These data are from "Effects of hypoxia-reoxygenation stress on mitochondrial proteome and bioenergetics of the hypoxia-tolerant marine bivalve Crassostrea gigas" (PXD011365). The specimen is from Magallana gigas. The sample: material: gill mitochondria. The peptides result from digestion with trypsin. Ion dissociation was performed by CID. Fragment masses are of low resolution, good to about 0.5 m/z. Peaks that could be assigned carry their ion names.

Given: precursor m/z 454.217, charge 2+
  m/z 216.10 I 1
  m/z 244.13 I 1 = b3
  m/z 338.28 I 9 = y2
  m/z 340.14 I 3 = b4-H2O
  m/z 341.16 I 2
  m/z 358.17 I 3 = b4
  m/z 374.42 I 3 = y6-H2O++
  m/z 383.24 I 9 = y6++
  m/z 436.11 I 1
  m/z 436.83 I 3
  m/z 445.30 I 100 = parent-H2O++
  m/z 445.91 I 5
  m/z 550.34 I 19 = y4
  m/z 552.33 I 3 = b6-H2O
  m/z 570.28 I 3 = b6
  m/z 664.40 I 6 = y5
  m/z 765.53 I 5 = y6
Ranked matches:
#1 AATNPDYR, 99%
Modifications: none | Theoretical neutral mass: 906.4195 Da | Bonds covered: 4 of 7 | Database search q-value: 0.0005